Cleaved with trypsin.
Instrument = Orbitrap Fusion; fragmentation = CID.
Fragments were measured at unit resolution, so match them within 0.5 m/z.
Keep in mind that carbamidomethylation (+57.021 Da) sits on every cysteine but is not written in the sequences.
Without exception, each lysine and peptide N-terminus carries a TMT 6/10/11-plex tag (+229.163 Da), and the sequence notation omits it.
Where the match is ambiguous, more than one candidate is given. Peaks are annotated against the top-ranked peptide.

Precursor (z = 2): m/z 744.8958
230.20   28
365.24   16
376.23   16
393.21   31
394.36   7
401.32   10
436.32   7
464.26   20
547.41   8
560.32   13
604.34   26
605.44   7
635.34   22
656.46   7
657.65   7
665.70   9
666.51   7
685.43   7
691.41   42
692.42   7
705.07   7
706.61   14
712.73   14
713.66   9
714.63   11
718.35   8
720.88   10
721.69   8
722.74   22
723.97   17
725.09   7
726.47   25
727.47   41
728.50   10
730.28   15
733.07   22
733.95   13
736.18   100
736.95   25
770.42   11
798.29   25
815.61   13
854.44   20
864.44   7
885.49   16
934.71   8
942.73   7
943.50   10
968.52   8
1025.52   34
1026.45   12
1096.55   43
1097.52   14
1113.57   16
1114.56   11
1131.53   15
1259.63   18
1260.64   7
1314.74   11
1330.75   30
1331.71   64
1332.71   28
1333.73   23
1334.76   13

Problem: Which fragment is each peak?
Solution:
376.23	y1
547.41	y3
604.34	y4
691.41	y5
854.44	y6
968.52	y7
1025.52	y8
1096.55	y9
393.21	b1
464.26	b2
635.34	b4
798.29	b5
885.49	b6
1113.57	b9
365.24	a1
436.32	a2
770.42	a5
736.18	precursor-H2O^2
394.36	b1 13C
605.44	y4 13C
692.42	y5 13C
1026.45	y8 13C
1097.52	y9 13C
1114.56	b9 13C

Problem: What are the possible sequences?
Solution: YAGNYSGGNK (near certain, 99%)

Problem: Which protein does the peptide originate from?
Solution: Phospholipid-transporting ATPase ABCA1 (ABCA1, O95477), residues 2041 to 2050.

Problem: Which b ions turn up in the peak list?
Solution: b1, b2, b4, b5, b6 and b9.